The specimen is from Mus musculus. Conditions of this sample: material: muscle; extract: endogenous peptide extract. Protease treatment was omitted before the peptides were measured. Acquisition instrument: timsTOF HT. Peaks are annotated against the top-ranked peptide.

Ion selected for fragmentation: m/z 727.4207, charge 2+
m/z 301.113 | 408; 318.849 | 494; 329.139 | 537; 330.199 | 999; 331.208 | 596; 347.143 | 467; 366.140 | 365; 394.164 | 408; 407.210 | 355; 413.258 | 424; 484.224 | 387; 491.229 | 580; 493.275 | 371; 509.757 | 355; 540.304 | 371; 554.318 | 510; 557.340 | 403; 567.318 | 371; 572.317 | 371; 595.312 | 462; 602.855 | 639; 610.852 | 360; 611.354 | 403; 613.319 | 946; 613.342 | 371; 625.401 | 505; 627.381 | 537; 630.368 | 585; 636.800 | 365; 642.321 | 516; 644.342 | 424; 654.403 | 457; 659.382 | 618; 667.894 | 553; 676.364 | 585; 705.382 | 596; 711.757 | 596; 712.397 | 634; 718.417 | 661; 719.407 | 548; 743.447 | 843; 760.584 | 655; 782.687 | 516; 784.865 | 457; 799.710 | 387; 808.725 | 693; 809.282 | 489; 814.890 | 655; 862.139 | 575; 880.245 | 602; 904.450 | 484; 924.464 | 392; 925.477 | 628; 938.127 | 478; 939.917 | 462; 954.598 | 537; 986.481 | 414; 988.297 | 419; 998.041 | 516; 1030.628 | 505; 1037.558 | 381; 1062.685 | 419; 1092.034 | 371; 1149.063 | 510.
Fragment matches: ENG internal at 301.11; y3 at 330.20; b11-NH3^2 at 554.32; b6-H2O at 595.31; b12^2 at 611.35; b6 at 613.32; y12^2 at 627.38; b13-NH3^2 at 659.38; b13^2 at 667.89; b7 at 712.40; parent-H2O^2 at 718.42; y9 at 954.60
Best match: AENGKLVINGKPIT
Assignment confidence: 99%
Bonds covered: 7 of 13 | Residues whose order the peaks leave open: A1-E2, N3-K5, I8-K11